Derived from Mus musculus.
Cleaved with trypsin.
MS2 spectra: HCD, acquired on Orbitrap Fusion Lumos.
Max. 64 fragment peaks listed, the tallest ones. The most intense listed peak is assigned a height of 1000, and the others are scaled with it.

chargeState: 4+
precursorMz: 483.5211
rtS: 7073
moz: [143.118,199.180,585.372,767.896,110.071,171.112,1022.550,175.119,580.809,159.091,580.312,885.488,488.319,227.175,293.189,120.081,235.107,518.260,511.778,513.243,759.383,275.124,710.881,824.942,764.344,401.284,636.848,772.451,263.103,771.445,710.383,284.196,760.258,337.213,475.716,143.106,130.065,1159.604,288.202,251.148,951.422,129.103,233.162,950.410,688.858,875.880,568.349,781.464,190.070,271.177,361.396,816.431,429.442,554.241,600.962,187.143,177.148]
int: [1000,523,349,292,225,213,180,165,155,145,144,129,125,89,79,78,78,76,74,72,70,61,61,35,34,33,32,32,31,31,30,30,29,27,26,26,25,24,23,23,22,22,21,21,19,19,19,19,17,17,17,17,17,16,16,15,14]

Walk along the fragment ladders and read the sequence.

Neutral mass 1930.055 Da (precursor m/z 483.5211, 4+).

y-ion ladder, read starting at the C-terminus, from H2O plus a proton (19.018):
y1 175.119: +156.101 = R
y2 288.202: +113.083 = L/I
y3 401.284: +113.082 = L/I
y4 488.319: +87.035 = S
y5 585.372: +97.053 = P
y6 771.445: +186.073 = W
y7 885.488: +114.043 = N
y8 1022.550: +137.062 = H
y9 1159.604: +137.054 = H
From the last y ion to the whole peptide (MH+): 771.46 = a gap, not read here

Stepping through the b ions from the N-terminus, beginning from a proton (1.007):
b2 171.112: +170.105 = perhaps A + V, or G + L/I (order unknown)
b3 284.196: +113.084 = L/I
b(n) 772.451: +488.255 = a gap, not read here

Combined: (170.105 Da)L(488.255 Da)HHNWPSLLR. These steps give only the mass of each gap. Read L as L or I.

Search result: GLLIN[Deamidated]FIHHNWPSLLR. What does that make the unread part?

170.105: GL, 170.106 by calculation
488.255: IN[Deamidated]FI, 488.263 by calculation
Total: 1930.058 Da calculated, 1930.055 Da from the precursor.

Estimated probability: 0.95
Peak identities:
110.071,Imm-H
120.081,Imm-F
143.118,a2+
159.091,Imm-W
171.112,b2+
175.119,y1+
199.180,internal-LL-CO
227.175,internal-LL
235.107,internal-N[Deamidated]F-CO
251.148,internal-IH
263.103,internal-N[Deamidated]F
271.177,y2-NH3+
275.124,internal-HH
284.196,b3+
288.202,y2+
293.189,y5++
401.284,y3+
488.319,y4+
511.778,y8++
513.243,internal-N[Deamidated]FIH
568.349,y5-NH3+
580.312,y9++
580.809,b10++
585.372,y5+
636.848,y10++
710.383,y11++
759.383,y12-NH3++
767.896,y12++
771.445,y6+
772.451,b7+
885.488,y7+
1022.550,y8+
1159.604,y9+